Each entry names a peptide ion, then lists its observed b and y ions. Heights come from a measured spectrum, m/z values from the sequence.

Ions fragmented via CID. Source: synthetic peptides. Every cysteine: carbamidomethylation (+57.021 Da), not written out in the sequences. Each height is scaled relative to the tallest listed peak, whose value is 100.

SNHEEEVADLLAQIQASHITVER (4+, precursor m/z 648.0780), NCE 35
377.71 -- 37 (y(6)²⁺)
403.23 -- 4 (y(3))
413.17 -- 7 (b(7)²⁺)
421.23 -- 11 (y(7)²⁺)
427.90 -- 2 (y(11)³⁺)
448.69 -- 10 (b(8)²⁺)
451.58 -- 4 (y(12)³⁺)
456.75 -- 30 (y(8)²⁺)
468.18 -- 2 (b(4))
489.28 -- 7 (y(13)³⁺)
504.28 -- 10 (y(4))
506.20 -- 10 (b(9)²⁺)
520.78 -- 38 (y(9)²⁺)
526.97 -- 12 (y(14)³⁺)
562.75 -- 81 (b(10)²⁺)
565.31 -- 7 (y(15)³⁺)
577.32 -- 27 (y(10)²⁺)
588.99 -- 10 (y(16)³⁺)
597.23 -- 7 (b(5))
617.36 -- 9 (y(5))
619.29 -- 42 (b(11)²⁺)
622.01 -- 6 (y(17)³⁺)
641.35 -- 4 (y(11)²⁺)
654.81 -- 6 (b(12)²⁺)
658.32 -- 2 (b(18)³⁺)
665.03 -- 1 (y(18)³⁺)
676.87 -- 100 (y(12)²⁺)
696.01 -- 1 (b(19)³⁺)
708.04 -- 2 (y(19)³⁺)
718.84 -- 23 (b(13)²⁺)
726.27 -- 7 (b(6))
729.69 -- 9 (b(20)³⁺)
733.41 -- 93 (y(13)²⁺)
751.06 -- 2 (y(20)³⁺)
754.42 -- 2 (y(6))
775.38 -- 21 (b(14)²⁺)
789.95 -- 14 (y(14)²⁺)
796.74 -- 2 (y(21)³⁺)
805.73 -- 2 (b(22)³⁺)
825.34 -- 10 (b(7))
834.76 -- 2 (y(22)³⁺)
839.41 -- 21 (b(15)²⁺)
841.45 -- 5 (y(7))
847.47 -- 38 (y(15)²⁺)
874.93 -- 10 (b(16)²⁺)
882.98 -- 17 (y(16)²⁺)
896.37 -- 5 (b(8))
912.49 -- 2 (y(8))
918.44 -- 42 (b(17)²⁺)
986.97 -- 4 (b(18)²⁺)
1011.40 -- 7 (b(9))
1124.49 -- 7 (b(10))
1126.08 -- 1 (y(20)²⁺)

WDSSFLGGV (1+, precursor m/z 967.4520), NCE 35
389.15 -- 11 (b(3))
476.18 -- 10 (b(4))
492.28 -- 20 (y(5))
579.31 -- 12 (y(6))
623.25 -- 23 (b(5))
666.35 -- 30 (y(7))
736.33 -- 100 (b(6))
781.37 -- 4 (y(8))
793.35 -- 57 (b(7))
850.37 -- 41 (b(8))

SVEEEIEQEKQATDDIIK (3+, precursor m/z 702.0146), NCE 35
316.15 -- 1 (b(3))
445.19 -- 2 (b(4))
452.24 -- 1 (y(8)²⁺)
488.31 -- 3 (y(4))
516.29 -- 4 (y(9)²⁺)
574.24 -- 3 (b(5))
580.81 -- 3 (y(10)²⁺)
601.28 -- 3 (b(10)²⁺)
603.33 -- 3 (y(5))
644.84 -- 7 (y(11)²⁺)
665.31 -- 8 (b(11)²⁺)
687.32 -- 5 (b(6))
709.36 -- 4 (y(12)²⁺)
765.90 -- 10 (y(13)²⁺)
775.42 -- 9 (y(7))
816.36 -- 2 (b(7))
830.43 -- 12 (y(14)²⁺)
866.38 -- 1 (b(15)²⁺)
894.95 -- 24 (y(15)²⁺)
903.48 -- 5 (y(8))
922.92 -- 1 (b(16)²⁺)
944.42 -- 2 (b(8))
959.47 -- 100 (y(16)²⁺)
979.47 -- 2 (b(17)²⁺)
1073.46 -- 2 (b(9))
1201.56 -- 2 (b(10))

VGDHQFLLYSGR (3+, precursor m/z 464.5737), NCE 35
232.14 -- 6 (y(2))
241.62 -- 14 (y(4)²⁺)
298.16 -- 16 (y(5)²⁺)
319.17 -- 36 (y(3))
342.66 -- 2 (b(6)²⁺)
354.71 -- 2 (y(6)²⁺)
399.20 -- 42 (b(7)²⁺)
455.74 -- 44 (b(8)²⁺)
482.24 -- 100 (y(4))
537.24 -- 18 (b(5))
580.79 -- 7 (b(10)²⁺)
595.32 -- 55 (y(5))
618.31 -- 3 (y(10)²⁺)
646.82 -- 10 (y(11)²⁺)
684.31 -- 5 (b(6))
708.40 -- 2 (y(6))
797.39 -- 22 (b(7))
910.48 -- 10 (b(8))

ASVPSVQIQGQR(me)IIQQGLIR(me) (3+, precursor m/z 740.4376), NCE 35
626.90 -- 2 (y(10)²⁺)
633.35 -- 1 (b(12)²⁺)
655.41 -- 100 (y(11)²⁺)
689.89 -- 2 (b(13)²⁺)
719.44 -- 4 (y(12)²⁺)
728.44 -- 4 (y(6))
775.98 -- 2 (y(13)²⁺)
840.01 -- 8 (y(14)²⁺)
841.53 -- 3 (y(7))
874.49 -- 1 (b(16)²⁺)
933.06 -- 3 (y(16)²⁺)
981.58 -- 85 (y(17)²⁺)
1031.12 -- 2 (y(18)²⁺)

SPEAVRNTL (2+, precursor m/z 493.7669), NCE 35
185.09 -- 22 (b(2))
233.15 -- 6 (y(2))
314.13 -- 26 (b(3))
320.67 -- 1 (b(6)²⁺)
347.19 -- 3 (y(3))
377.70 -- 5 (b(7)²⁺)
385.17 -- 36 (b(4))
401.72 -- 7 (y(7)²⁺)
428.22 -- 100 (b(8)²⁺)
450.25 -- 86 (y(8)²⁺)
484.24 -- 58 (b(5))
503.29 -- 56 (y(4))
602.36 -- 69 (y(5))
640.34 -- 16 (b(6))
673.40 -- 68 (y(6))
754.38 -- 12 (b(7))
802.44 -- 42 (y(7))
855.43 -- 12 (b(8))

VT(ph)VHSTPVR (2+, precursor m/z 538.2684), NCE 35
175.12 -- 6 (y(1))
236.65 -- 4 (y(4)²⁺)
259.11 -- 2 (b(4)²⁺)
281.09 -- 5 (b(2))
348.69 -- 22 (y(6)²⁺)
371.24 -- 17 (y(3))
380.16 -- 3 (b(3))
398.23 -- 36 (y(7)²⁺)
401.68 -- 1 (b(7)²⁺)
451.21 -- 2 (b(8)²⁺)
472.29 -- 11 (y(4))
488.73 -- 100 (y(8)²⁺)
517.22 -- 9 (b(4))
559.32 -- 31 (y(5))
604.25 -- 4 (b(5))
696.38 -- 28 (y(6))
705.30 -- 6 (b(6))
795.45 -- 8 (y(7))
802.35 -- 1 (b(7))
901.42 -- 4 (b(8))

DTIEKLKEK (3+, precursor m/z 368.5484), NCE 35
217.08 -- 8 (b(2))
323.22 -- 12 (y(5)²⁺)
330.17 -- 42 (b(3))
387.74 -- 21 (y(6)²⁺)
444.28 -- 100 (y(7)²⁺)
479.27 -- 12 (b(8)²⁺)
494.81 -- 25 (y(8)²⁺)

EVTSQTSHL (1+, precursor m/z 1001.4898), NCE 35
330.17 -- 1 (b(3))
356.19 -- 13 (y(3))
417.20 -- 2 (b(4))
457.24 -- 21 (y(4))
545.26 -- 3 (b(5))
585.30 -- 7 (y(5))
646.30 -- 6 (b(6))
672.33 -- 33 (y(6))
733.34 -- 7 (b(7))
773.38 -- 50 (y(7))
870.40 -- 100 (b(8))
872.45 -- 16 (y(8))